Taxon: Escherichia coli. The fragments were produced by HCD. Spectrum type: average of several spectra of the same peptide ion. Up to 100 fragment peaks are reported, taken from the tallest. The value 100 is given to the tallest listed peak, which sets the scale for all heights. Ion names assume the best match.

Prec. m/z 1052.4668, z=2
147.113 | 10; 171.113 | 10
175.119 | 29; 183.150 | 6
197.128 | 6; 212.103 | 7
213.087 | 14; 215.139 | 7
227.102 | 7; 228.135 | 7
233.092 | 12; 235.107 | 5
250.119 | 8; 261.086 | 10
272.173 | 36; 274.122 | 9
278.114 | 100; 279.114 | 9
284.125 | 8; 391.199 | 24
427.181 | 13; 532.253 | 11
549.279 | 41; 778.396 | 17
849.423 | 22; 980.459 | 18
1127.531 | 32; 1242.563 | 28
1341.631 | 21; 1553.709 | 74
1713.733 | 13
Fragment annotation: y1 (175.119); y4 (549.279); y7 (849.423); y8 (980.459); y9 (1127.531); y10 (1242.563); y11 (1341.631); y13 (1553.709); y14 (1713.733); b2 (278.114); b3 (391.199); y4-NH3 (532.253); b2-NH3 (261.086); a2 (250.119); int PN (212.103); int PD (213.087); int NI (228.135); int IC[Carbamidomethyl] (274.122); int FM (279.114); int PDVD (427.181)
What it could be:
- YNIC[Carbamidomethyl]PDVDFMATQPNYR, 0.99
Modified residues: carbamidomethylation on C4 | Formula: C92H134N24O29S2 | Share of listed intensity explained: 80% | Bond coverage: 10 of 16